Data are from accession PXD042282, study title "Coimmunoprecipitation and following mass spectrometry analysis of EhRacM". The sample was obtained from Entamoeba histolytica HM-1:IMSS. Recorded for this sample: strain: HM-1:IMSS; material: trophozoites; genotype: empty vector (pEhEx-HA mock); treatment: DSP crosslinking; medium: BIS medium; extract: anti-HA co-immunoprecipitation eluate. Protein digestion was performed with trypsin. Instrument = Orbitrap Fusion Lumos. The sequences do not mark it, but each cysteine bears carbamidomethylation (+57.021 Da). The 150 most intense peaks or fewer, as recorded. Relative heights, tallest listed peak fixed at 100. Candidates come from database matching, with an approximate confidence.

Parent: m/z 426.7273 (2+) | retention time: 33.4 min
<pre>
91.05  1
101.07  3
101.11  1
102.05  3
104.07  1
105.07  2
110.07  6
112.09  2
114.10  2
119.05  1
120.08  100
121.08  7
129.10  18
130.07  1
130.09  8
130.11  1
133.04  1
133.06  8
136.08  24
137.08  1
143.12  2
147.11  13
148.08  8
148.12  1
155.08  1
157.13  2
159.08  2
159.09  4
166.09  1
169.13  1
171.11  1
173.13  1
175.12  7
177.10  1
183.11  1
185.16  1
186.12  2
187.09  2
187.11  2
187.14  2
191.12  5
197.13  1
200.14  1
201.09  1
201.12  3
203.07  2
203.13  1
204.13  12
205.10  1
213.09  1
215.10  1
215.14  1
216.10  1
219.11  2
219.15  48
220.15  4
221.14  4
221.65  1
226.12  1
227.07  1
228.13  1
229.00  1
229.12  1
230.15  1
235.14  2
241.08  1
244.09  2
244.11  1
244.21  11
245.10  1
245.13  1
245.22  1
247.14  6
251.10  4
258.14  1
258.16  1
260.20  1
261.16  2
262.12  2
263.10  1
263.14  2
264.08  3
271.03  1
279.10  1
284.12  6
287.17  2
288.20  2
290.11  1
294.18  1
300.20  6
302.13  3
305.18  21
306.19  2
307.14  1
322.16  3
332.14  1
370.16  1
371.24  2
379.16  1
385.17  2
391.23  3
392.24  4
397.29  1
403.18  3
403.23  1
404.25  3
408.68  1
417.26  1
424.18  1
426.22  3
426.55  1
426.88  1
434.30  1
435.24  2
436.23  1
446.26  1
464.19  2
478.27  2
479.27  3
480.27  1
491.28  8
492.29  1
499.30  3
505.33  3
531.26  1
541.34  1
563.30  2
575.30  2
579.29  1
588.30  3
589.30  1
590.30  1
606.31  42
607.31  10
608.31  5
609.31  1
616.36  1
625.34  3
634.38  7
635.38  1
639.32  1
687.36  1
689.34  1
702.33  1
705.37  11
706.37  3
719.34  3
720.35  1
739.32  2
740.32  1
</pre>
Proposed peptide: FVDSVTGK
Probability correct: 0.99
Theoretical neutral mass: 851.4389 Da | Source protein: TLDc domain-containing protein (EHI_155720, C4LWC1) | Position in protein: 209-216 | Residues the ladder does not order: F1-V2
Annotation: 120.08 = immonium F, 219.15 = a_2, 606.31 = y_6, 305.18 = y_3, 129.10 = y_1-H2O, 147.11 = y_1, 204.13 = y_2, 607.31 = y_6 isotope, 491.28 = y_5, 130.09 = y_1-NH3, 121.08 = immonium F isotope, 284.12 = internal VDS-H2O, 247.14 = b_2, 608.31 = y_6 2nd isotope, 220.15 = a_2 isotope, 404.25 = y_4, 201.12 = internal VT, 588.30 = y_6-H2O, 403.18 = internal DSVT, 302.13 = internal VDS, 186.12 = y_2-H2O, 159.08 = internal TG, 187.11 = y_2-NH3, 203.07 = internal DS, 287.17 = y_3-H2O, 306.19 = y_3 isotope, 183.11 = internal VT-H2O, 173.13 = internal VT-CO, 258.14 = internal VTG, 148.12 = y_1 isotope, 215.10 = internal VD, 101.11 = immonium K, 492.29 = y_5 isotope, 687.36 = y_7-H2O, 609.31 = y_6 3rd isotope, 130.11 = y_1-H2O isotope